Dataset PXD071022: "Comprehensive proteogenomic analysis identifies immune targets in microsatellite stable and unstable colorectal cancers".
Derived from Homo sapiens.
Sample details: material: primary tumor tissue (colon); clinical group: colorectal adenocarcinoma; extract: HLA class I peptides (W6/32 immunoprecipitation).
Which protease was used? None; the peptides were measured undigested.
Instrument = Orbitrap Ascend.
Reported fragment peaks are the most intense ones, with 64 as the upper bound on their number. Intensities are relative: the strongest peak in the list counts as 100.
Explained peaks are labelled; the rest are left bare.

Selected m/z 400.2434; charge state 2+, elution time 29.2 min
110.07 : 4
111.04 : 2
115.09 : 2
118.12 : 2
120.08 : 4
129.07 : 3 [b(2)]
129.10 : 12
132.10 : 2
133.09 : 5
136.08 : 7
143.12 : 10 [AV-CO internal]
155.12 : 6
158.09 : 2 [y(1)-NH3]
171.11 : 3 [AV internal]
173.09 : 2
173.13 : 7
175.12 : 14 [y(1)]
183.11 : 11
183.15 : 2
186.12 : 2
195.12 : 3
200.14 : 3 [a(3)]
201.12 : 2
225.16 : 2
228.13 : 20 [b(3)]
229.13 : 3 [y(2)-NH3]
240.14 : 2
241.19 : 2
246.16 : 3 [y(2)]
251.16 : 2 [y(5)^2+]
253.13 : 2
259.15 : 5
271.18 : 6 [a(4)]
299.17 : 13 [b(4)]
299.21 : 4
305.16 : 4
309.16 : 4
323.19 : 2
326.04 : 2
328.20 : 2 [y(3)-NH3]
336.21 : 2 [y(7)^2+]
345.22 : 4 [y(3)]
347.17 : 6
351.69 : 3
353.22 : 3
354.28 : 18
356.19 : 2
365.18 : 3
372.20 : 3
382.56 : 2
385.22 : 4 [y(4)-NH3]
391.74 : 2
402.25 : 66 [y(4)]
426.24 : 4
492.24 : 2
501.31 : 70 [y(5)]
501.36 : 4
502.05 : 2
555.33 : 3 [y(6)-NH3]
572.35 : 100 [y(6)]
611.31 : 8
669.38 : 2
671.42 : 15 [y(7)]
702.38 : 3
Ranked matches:
1. GAVAVGVAR, 0.99
Mods: none | Mass error: +1.3 ppm | Share of listed intensity explained: 67% | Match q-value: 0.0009 | Protein: Polymeric immunoglobulin receptor (PIGR, P01833) | Position in protein: 654-662 | Order not shown by the fragments: G1-A2